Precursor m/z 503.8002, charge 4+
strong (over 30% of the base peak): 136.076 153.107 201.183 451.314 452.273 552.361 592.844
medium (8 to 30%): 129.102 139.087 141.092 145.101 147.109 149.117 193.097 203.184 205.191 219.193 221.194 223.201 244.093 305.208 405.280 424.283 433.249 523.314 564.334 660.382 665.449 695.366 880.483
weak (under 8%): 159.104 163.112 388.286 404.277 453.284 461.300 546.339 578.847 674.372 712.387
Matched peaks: Y immonium (136.08); int. AGD (244.09); intact tag (305.21); a1 (424.28); y1 (451.31); b1 (452.27); b2 (523.31); y2 (552.36); b5^2 (564.33); b6^2 (592.84); y3 (665.45); b7^2 (674.37); b4 (695.37)
Interpretation: [iTRAQ8plex]-FAGDK[iTRAQ8plex]GYLTK[iTRAQ8plex]
Confidence: confident
Formula: C72[13C]21H150N21[15N]3O24 | Monoisotopic mass: 2011.1870 Da | Share of listed intensity explained: 50%

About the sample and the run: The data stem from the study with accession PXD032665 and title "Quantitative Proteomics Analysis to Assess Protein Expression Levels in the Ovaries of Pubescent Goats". The origin of the sample is Capra hircus. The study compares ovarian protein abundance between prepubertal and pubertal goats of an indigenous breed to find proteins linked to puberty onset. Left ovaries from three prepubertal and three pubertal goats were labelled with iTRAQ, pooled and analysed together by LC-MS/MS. Experimental condition: strain: Anhui white goat; material: ovary; itraq mix: prepubertal and pubertal ovaries. Protease for the digest: trypsin. Note that the instrument was Q Exactive HF.